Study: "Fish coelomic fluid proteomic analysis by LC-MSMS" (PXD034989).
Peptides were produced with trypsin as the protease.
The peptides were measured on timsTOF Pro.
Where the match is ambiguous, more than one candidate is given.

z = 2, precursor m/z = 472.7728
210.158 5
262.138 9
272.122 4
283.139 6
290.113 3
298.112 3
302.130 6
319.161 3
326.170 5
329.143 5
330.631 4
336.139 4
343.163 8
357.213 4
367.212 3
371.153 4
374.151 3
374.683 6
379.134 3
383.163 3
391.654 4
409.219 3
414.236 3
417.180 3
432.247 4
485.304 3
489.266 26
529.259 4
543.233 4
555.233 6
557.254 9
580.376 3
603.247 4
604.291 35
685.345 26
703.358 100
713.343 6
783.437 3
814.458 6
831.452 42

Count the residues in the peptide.
Length: 9 residues.

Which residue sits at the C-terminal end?
K (lysine).

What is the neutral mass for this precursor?
943.531 Da, the result of (m/z minus 1.00728) times 2.

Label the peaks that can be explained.
262.138 y2
319.161 y3
432.247 y4
489.266 y5
604.291 y6
703.358 y7
831.452 y8
302.130 y3-NH3
414.236 y4-H2O
685.345 y7-H2O
272.122 internal-VDG

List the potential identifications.
IKVDGLGDK [almost certain, 99%]

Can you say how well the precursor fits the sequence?
That is an error of -3.0 ppm, since the calculated m/z is 472.7742.

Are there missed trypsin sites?
The chain stayed uncut after K2, which makes 1.

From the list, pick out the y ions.
y2, y3, y4, y5, y6, y7 and y8.

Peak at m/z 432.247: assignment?
Ion: y4. m/z: 432.247. Corresponds to the last 4 residues (LGDK), charge 1+.